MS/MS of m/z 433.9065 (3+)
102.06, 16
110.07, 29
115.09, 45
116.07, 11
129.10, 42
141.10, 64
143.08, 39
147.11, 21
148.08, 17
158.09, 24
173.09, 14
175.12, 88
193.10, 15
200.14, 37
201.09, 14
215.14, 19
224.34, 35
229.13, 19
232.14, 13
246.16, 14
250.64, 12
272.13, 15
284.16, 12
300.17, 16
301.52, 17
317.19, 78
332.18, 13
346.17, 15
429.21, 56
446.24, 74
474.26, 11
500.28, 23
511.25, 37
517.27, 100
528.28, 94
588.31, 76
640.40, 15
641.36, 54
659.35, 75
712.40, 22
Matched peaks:
175.12  y1 +R
246.16  y2 +A
317.19  y3 +A
446.24  y4 +E
517.27  y5 +A
588.31  y6 +A
659.35  y7 +A
429.21  b3 +[Carbamidomethyl]-KQD
528.28  b4 +V
641.36  b5 +I
712.40  b6 +A
158.09  y1-NH3
229.13  y2-NH3
300.17  y3-NH3
511.25  b4-NH3
500.28  a4
115.09  int. AA-CO
143.08  int. AA
173.09  int. AE-CO
201.09  int. AE
272.13  int. AAE
102.06  E immonium
Best hit: [Carbamidomethyl]-KQDVIAAAEAAR - low, 40%; else KQD[Carbamidomethyl]VIAAAEAAR - very low, 15%; else K[Carbamidomethyl]QDVIAAAEAAR - very low, 5%
Precursor neutral mass: 1298.698 Da

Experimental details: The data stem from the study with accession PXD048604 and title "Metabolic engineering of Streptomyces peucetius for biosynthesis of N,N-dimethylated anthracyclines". Sample organism: Streptomyces peucetius subsp. caesius. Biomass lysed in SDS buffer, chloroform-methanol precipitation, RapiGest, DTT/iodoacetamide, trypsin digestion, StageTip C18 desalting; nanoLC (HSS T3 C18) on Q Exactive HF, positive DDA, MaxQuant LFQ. Digestion was done with trypsin. Mass spectrometer: Q Exactive HF. Fragmentation method: HCD.